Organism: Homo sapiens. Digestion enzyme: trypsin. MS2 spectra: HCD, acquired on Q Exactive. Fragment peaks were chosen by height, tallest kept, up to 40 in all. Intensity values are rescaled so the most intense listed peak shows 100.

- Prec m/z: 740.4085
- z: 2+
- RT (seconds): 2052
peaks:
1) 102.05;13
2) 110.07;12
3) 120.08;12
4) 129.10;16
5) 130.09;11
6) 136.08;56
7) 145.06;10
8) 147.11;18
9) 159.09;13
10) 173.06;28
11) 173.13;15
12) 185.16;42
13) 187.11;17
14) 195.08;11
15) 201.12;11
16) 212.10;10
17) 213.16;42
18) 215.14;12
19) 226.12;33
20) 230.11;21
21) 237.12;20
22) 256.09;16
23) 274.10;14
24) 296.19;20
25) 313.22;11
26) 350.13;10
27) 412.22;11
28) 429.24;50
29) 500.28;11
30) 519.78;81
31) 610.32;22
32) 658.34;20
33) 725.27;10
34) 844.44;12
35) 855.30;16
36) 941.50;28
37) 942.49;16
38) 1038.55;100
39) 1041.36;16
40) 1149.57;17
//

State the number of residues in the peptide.
A total of 15 residues.

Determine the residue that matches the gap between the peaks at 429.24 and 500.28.
The gap equals 71.04 and corresponds to alanine (A), which has a residue mass of 71.04.

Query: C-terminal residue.
Lysine, written K.

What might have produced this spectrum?
VLTQPPSVSAAPGQK, firm

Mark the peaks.
  1038.55 y11
  519.78 y11^2
  429.24 y4
  185.16 a2
  213.16 b2
  226.12 internal-QP
  941.50 y10
  230.11 internal-TQ
  658.34 y7
  296.19 b3-H2O
  147.11 y1
  187.11 internal-SV
  129.10 y1-H2O
  215.14 internal-LT
  130.09 y1-NH3
  500.28 y5
  412.22 y4-NH3
  212.10 internal-TQ-H2O